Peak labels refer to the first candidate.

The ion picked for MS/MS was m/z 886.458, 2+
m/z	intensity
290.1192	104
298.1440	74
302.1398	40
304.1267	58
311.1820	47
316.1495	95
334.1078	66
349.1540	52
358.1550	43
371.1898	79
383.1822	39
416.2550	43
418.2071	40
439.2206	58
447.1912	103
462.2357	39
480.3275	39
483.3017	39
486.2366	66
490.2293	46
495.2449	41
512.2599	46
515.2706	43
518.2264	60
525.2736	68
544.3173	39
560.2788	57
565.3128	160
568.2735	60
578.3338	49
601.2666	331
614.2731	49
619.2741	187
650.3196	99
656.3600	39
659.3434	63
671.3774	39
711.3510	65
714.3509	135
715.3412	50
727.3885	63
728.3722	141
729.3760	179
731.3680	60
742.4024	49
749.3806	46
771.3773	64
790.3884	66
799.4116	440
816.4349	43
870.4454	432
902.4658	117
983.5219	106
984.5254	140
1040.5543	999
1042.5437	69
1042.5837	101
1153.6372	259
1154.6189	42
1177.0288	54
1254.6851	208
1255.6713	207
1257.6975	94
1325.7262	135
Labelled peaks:
- 565.3128: y5
- 728.3722: y6
- 799.4116: y7
- 870.4454: y8
- 983.5219: y9
- 1040.5543: y10
- 1153.6372: y11
- 1254.6851: y12
- 1325.7262: y13
- 316.1495: b3
- 447.1912: b4
- 518.2264: b5
- 619.2741: b6
- 902.4658: b9
- 711.3510: y6-17
- 512.2599: y10-17^2+
- 298.1440: b3-18
- 601.2666: b6-18
- 714.3509: b7-18
- 771.3773: b8-18
- 290.1192: internal SMA
- 334.1078: internal DSM
What it could be:
1) LDSMATLGLAAYGYGIR (0.98)
Modifications: none
Theoretical neutral mass: 1770.8975 Da
Share of listed intensity explained: 62%
Backbone bonds with an ion: 10 of 16
Cleavage: one end was not made by the enzyme

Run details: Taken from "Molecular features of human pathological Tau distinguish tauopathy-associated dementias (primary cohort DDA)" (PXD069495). The sample was obtained from Homo sapiens. Sample conditions: material: cerebral cortex; clinical group: chronic traumatic encephalopathy; extract: sarkosyl-insoluble fraction. Proteolysis: trypsin. Instrument of acquisition: timsTOF Pro.